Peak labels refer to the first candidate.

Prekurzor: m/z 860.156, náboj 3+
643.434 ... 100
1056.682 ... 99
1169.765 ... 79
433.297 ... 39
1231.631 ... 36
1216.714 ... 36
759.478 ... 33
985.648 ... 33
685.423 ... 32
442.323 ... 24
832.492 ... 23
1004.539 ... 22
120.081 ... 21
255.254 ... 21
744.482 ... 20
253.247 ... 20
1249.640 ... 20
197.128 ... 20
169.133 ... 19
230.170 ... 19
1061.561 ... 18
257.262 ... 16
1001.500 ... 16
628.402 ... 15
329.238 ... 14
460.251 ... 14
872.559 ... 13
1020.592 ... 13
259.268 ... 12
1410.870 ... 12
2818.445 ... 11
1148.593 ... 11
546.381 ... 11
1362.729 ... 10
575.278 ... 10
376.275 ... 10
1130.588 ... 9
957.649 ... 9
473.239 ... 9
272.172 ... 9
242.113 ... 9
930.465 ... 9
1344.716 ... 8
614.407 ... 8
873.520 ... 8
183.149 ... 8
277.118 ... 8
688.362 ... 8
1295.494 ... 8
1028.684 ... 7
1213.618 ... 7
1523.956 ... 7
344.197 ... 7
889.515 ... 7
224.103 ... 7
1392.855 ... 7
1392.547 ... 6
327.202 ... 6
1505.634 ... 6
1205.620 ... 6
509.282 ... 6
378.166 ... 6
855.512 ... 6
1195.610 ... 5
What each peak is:
immonium F	120.08
internal PV-CO	169.13
internal PV	197.13
cleaved tag	230.17
internal FE	277.12
b1	329.24
internal PVF	344.20
y1	376.28
internal FET	378.17
y2	433.30
b2	442.32
internal PVFE	473.24
y3	546.38
b3	628.40
y4	643.43
b4	685.42
y5	744.48
b5	832.49
y6-H2O	855.51
y6	873.52
b6	889.52
b7	1004.54
y7	1020.59
b8	1061.56
b9-H2O	1130.59
b9	1148.59
y9	1216.71
b10-H2O	1231.63
b10	1249.64
b11-H2O	1344.72
b11	1362.73
Peptide: (+229.16)-VIWGFGDGSTIPVFETPIGK(+229.16)
Confidence: highly likely
Competing matches: nothing close
PTMs: a TMT 6/10/11-plex tag on the N-terminus and a TMT 6/10/11-plex tag on K20; Molecular formula: C117[13C]8H190N24[15N]2O32; Explained intensity: 53%; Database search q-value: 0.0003; Organism: Pisum sativum; Neutral mass: 2577.446 Da; Stretches of unproven order: P12-V13

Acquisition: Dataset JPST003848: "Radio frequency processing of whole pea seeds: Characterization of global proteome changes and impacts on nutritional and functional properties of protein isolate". The sample under study is from Lathyrus oleraceus subsp. oleraceus. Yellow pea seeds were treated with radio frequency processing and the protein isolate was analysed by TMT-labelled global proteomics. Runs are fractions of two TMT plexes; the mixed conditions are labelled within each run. Experimental condition: material: seed protein isolate. enzyme=trypsin. Acquisition instrument: Q Exactive.